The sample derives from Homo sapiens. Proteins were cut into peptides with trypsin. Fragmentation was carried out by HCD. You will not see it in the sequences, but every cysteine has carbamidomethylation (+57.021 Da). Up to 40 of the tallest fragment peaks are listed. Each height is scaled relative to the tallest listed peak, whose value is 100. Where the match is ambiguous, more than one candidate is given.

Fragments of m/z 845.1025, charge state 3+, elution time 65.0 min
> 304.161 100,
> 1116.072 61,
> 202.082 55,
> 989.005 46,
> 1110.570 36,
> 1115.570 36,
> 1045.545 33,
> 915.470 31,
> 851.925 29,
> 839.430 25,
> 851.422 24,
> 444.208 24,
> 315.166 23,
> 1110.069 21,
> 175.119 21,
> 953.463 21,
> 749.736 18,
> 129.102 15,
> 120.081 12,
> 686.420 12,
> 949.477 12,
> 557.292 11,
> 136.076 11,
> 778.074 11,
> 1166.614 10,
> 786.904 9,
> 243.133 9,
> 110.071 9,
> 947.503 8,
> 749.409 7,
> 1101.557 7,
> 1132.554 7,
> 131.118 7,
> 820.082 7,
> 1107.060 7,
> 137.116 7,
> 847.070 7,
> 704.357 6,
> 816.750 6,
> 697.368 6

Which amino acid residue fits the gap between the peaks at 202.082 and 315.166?
The spacing comes out at 113.084. That corresponds to leucine or isoleucine (L/I), residue mass 113.084.

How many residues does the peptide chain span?
It has 20 residues.

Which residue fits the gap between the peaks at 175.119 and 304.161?
Observed difference: 129.042. Matching residue: glutamate (E). Residue mass: 129.043.

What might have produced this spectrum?
SNLELFKEELKQIQEERDER
How sure: 0.99
Other contenders: none

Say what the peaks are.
[(304.161, "y2"), (1116.072, "b18++ isotope"), (202.082, "b2"), (989.005, "y15++"), (1110.570, "y17++ isotope"), (1115.570, "b18++"), (1045.545, "y16++"), (851.925, "y13++ isotope"), (839.430, "p-NH3+++"), (851.422, "y13++"), (444.208, "b4"), (315.166, "b3"), (1110.069, "y17++"), (175.119, "y1"), (120.081, "immonium F"), (557.292, "b5"), (778.074, "y18+++"), (1166.614, "y18++"), (786.904, "y12++"), (243.133, "internal LE"), (1101.557, "y17-NH3++"), (1107.060, "b18-NH3++"), (704.357, "b6")]